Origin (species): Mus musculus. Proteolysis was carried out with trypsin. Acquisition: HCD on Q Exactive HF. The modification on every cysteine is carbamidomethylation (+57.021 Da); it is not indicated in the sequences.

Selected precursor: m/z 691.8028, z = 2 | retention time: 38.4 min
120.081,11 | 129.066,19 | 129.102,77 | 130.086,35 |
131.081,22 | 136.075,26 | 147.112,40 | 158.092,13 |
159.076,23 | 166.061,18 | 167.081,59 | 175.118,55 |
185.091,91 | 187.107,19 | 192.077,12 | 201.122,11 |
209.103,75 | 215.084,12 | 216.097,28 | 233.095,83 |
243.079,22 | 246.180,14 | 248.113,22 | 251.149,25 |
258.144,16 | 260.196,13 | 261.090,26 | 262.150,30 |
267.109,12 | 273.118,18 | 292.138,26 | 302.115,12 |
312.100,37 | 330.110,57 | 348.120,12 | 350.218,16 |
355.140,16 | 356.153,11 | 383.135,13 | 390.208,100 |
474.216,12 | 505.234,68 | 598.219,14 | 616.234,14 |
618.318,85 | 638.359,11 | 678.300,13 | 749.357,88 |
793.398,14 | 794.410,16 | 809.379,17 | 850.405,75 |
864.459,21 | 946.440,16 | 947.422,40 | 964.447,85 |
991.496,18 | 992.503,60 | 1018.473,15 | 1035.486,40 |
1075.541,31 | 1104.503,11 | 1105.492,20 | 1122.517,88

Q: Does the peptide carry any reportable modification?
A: None to report.

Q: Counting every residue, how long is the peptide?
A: Residue count: 12.

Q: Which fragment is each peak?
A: 390.208: y3, 1122.517: y10, 749.357: y6, 964.447: y8, 618.318: y5, 233.095: a2, 850.405: y7, 505.234: y4, 330.110: b3-H2O, 175.118: y1, 947.422: y8-NH3, 1035.486: y9, 216.097: NT internal, 261.090: b2, 159.076: SA internal, 131.081: SA-CO internal, 243.079: b2-H2O, 1105.492: y10-NH3, 273.118: SAN internal, 946.440: y8-H2O, 616.234: b6-H2O, 158.092: y1-NH3, 348.120: b3, 474.216: y8-NH3^2+, 1104.503: y10-H2O

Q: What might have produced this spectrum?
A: EMSANTMLDSQR
Chance of being right: 0.99

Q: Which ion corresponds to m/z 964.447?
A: At m/z 964.447: y8, corresponding to the last 8 residues (NTMLDSQR), charge 1+.

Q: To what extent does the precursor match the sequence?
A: Calc. m/z 691.8056, error -4.0 ppm.